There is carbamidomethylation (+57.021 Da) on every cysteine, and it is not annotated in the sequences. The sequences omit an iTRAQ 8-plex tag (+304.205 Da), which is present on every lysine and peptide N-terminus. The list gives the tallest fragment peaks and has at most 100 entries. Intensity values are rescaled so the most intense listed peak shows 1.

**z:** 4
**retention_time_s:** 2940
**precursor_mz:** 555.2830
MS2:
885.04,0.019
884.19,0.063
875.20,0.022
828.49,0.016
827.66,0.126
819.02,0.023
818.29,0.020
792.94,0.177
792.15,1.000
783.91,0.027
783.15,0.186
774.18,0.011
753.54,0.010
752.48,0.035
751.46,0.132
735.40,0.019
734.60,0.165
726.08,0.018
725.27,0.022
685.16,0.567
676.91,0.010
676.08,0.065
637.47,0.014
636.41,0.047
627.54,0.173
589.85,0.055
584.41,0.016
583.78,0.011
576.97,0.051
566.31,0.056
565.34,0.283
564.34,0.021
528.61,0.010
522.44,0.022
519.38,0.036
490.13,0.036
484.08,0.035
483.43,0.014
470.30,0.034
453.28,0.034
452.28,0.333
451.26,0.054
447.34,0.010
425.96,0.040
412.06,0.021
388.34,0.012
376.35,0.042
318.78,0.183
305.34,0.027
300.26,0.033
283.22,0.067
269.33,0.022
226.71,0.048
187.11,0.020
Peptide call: M[+15.9949]IADVDTDSPREVFFR
Estimated probability: 99%
Molecular formula: C90[13C]7H152N25[15N]O31S | Calculated monoisotopic mass: 2217.1043 Da | Share of listed intensity explained: 76% | Backbone bonds with an ion: 8 of 15 | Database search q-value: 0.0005 | Observed mass: 2217.103 Da | Stretches of unproven order: S9-R16
Identified fragments: 519.38 y8^2+, 576.97 y9^2+, 627.54 y10^2+, 685.16 y11^2+, 734.60 y12^2+, 792.15 y13^2+, 827.66 y14^2+, 884.19 y15^2+, 452.28 b1, 565.34 b2, 636.41 b3, 318.78 b3^2+, 751.46 b4, 783.15 y13-H2O^2+, 453.28 b1 isotope, 566.31 b2 isotope, 637.47 b3 isotope, 752.48 b4 isotope

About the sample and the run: The sample derives from Rattus rattus. The protease used was trypsin. Setup: LTQ Orbitrap Velos, CID. Fragment m/z values are accurate only to about 0.5.